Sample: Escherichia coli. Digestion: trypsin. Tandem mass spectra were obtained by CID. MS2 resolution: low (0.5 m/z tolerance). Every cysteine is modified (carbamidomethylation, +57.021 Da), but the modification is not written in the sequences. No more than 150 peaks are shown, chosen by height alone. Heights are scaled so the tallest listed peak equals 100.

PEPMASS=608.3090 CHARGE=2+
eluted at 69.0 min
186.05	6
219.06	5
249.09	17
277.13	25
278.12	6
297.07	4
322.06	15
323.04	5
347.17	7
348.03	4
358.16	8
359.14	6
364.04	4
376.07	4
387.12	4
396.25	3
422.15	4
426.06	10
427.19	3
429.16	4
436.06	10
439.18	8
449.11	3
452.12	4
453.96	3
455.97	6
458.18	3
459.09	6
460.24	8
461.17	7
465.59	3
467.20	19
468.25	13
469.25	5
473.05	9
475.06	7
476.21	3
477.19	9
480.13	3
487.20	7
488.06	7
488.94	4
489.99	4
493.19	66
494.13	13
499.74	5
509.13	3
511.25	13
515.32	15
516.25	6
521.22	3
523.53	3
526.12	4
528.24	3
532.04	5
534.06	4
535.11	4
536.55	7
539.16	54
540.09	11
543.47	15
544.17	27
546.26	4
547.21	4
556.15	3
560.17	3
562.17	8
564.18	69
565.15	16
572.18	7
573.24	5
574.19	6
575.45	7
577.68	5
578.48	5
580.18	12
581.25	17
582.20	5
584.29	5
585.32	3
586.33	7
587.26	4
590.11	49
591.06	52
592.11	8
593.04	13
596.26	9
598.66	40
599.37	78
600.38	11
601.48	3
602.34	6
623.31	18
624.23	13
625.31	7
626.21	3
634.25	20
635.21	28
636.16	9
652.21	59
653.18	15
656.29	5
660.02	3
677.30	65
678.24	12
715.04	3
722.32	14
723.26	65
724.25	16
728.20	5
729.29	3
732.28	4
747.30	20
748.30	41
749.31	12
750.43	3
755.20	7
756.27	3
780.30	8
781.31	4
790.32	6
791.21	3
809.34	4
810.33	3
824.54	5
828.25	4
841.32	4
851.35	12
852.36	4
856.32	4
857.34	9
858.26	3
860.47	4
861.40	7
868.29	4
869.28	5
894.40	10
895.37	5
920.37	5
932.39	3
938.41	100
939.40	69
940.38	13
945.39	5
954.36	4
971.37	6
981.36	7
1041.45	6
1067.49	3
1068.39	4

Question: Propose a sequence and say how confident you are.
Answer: (-17.03)-QGQEIIAGNFR (very strong, 99%)

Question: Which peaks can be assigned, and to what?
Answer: b3 = 297.07; y2 = 322.06; b4 = 426.06; b4 isotope = 427.19; y3 = 436.06; y8²⁺ = 460.24; y4 = 493.19; y4 isotope = 494.13; b5 = 539.16; b5 isotope = 540.09; y5 = 564.18; y5 isotope = 565.15; precursor-H2O²⁺ = 599.37; b6-H2O = 634.25; b6-NH3 = 635.21; b6-NH3 isotope = 636.16; b6 = 652.21; b6 isotope = 653.18; y6 = 677.30; y6 isotope = 678.24; b7 = 723.26; b7 isotope = 724.25; b8 = 780.30; b8 isotope = 781.31; b9 = 894.40; b9 isotope = 895.37; b10 = 1041.45

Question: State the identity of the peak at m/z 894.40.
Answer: Peak m/z 894.40 -> b9: the first 9 residues (QGQEIIAGN), charge 1+.

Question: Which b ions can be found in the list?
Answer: b3, b4, b5, b6, b7, b8, b9 and b10.

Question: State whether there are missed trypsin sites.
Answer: There are none.

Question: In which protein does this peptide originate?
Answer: Glutamine transport system permease protein GlnP (glnP, P0AEQ8), residues 176 to 186.